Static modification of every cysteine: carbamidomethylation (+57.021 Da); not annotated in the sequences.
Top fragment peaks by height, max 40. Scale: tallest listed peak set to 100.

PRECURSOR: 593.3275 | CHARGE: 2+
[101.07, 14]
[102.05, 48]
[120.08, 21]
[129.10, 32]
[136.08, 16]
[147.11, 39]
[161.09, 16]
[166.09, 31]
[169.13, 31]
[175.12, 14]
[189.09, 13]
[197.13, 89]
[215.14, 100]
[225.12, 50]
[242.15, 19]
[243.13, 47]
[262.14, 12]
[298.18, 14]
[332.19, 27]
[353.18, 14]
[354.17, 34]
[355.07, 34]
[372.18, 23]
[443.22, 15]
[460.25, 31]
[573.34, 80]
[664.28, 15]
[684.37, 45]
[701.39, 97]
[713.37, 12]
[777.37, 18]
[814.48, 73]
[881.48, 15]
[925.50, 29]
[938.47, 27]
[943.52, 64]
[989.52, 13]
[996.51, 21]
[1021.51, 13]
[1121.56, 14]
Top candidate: ELEIQLQNAK (prob. 99%)
Modified residues: none
Calculated monoisotopic mass: 1184.6401 Da
Precursor error: +0.3 ppm
Share of listed intensity explained: 66%
Bond coverage: 7 of 9
Order not shown by the fragments: E1-L2, N8-A9
Peak identities: 147.11 y(1) +K | 332.19 y(3) +NA | 460.25 y(4) +Q | 573.34 y(5) +L | 701.39 y(6) +Q | 814.48 y(7) +I | 943.52 y(8) +E | 243.13 b(2) +EL | 372.18 b(3) +E | 129.10 y(1)-H2O | 443.22 y(4)-NH3 | 684.37 y(6)-NH3 | 925.50 y(8)-H2O | 225.12 b(2)-H2O | 354.17 b(3)-H2O | 102.05 a(1) | 215.14 a(2) | 242.15 int(IQ) | 101.07 Imm-Q

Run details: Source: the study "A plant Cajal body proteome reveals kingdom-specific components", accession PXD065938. Sampled organism(s): Nicotiana benthamiana. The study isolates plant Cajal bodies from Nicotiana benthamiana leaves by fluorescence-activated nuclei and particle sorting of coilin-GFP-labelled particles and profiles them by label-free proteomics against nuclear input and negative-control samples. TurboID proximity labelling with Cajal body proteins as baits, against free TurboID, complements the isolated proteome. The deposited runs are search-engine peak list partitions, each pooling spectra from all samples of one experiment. Protease: trypsin. Fragment peaks have been charge-reduced to 1+ wherever their charge could be determined.